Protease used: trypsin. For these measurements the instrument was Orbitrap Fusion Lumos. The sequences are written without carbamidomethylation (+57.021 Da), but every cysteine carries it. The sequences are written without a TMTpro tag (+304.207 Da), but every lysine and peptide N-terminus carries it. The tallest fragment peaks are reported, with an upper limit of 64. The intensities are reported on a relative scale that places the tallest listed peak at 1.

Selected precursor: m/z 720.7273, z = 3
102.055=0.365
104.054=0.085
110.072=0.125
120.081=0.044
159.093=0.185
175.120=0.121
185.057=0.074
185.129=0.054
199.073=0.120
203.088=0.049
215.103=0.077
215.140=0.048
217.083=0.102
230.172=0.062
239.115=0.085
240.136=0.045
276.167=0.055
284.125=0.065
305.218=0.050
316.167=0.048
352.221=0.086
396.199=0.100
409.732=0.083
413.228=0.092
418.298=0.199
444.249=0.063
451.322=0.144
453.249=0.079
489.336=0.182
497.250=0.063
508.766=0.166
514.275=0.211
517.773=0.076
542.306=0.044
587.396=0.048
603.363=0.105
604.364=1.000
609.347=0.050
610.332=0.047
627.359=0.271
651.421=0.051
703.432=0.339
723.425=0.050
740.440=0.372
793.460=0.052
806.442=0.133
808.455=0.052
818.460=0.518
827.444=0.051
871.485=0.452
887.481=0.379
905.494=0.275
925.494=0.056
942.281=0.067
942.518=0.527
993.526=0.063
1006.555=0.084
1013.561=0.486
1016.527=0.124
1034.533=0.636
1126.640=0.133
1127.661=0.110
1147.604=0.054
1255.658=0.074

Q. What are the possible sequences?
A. LADVDSELAAMLLTHTR
Certainty: very high, 99%

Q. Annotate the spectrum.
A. 604.36 is b3, 1034.53 is b7, 942.52 is y8, 818.46 is b5, 1013.56 is y9, 871.49 is y7, 887.48 is b6-H2O, 740.44 is y6, 102.06 is Imm-E, 703.43 is b4, 905.49 is b6, 627.36 is y5, 514.28 is y4, 418.30 is b1, 489.34 is b2, 1126.64 is y10, 110.07 is Imm-H, 1016.53 is b7-H2O, 175.12 is y1, 199.07 is int(SE-H2O), 217.08 is int(SE), 396.20 is y3-NH3, 413.23 is y3, 104.05 is Imm-M, 239.12 is int(TH), 453.25 is int(LTHT), 215.10 is int(DV), 497.25 is y4-NH3, 993.53 is b16 2+, 925.49 is y8-NH3, 276.17 is y2, 185.13 is int(LA), 1147.60 is b8, 305.22 is whole tag, 609.35 is y5-H2O, 723.43 is y6-NH3, 215.14 is int(LT), 316.17 is int(AML), 610.33 is y5-NH3

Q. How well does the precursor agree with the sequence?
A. The m/z calculates to 720.7266, so the error is +0.9 ppm.